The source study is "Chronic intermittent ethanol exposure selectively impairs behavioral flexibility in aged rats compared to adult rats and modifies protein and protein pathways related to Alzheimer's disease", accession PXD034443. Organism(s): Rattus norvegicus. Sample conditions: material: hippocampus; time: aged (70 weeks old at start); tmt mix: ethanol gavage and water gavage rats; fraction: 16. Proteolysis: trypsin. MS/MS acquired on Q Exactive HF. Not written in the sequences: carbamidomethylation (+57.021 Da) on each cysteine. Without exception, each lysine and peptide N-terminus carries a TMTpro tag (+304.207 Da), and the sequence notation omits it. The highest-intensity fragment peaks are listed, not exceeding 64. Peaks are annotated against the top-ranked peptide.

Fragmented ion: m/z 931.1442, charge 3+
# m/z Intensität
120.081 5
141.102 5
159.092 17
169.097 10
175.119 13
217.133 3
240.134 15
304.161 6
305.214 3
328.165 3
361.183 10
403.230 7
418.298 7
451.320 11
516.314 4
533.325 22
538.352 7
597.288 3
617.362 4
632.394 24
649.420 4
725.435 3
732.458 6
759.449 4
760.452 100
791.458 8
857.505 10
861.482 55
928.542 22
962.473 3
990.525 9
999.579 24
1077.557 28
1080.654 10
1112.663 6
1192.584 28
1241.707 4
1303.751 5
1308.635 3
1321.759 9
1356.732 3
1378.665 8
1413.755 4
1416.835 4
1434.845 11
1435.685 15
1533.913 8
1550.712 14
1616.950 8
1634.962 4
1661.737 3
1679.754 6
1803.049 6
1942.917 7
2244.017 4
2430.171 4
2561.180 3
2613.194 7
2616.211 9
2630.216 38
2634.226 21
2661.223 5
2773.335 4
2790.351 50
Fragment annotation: {"y1 +R": 175.119, "y2 +E": 304.161, "y3 +V": 403.230, "y4 +L": 516.314, "y5 +T": 617.362, "y7 +PF": 861.482, "y8 +E": 990.525, "y9 +S": 1077.557, "y10 +D": 1192.584, "y11 +W": 1378.665, "y12 +G": 1435.685, "y13 +D": 1550.712, "y14 +E": 1679.754, "b1 +L": 418.298, "b2 +D": 533.325, "b3 +V": 632.394, "b4 +Q": 760.452, "b5 +P": 857.505, "b6 +A": 928.542, "b7 +A": 999.579, "b8 +L": 1112.663, "b9 +E": 1241.707, "b10 +D": 1356.732, "b11 +G": 1413.755, "y14-H2O": 1661.737, "a4": 732.458, "internal PA-CO": 141.102, "internal PA": 169.097, "internal PAA": 240.134, "internal PAALED": 597.288, "F immonium": 120.081, "W immonium": 159.092, "intact tag": 305.214}
Interpretation: LDVQPAALEDGWDSEPFTLVER (99%)
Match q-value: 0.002 | From protein: Cytosolic non-specific dipeptidase (Cndp2, Q6Q0N1) | Protein positions: 100-121 | Precursor neutral mass: 2790.411 Da | Cleavage: one end was not made by the enzyme | Residues whose order the peaks leave open: P16-F17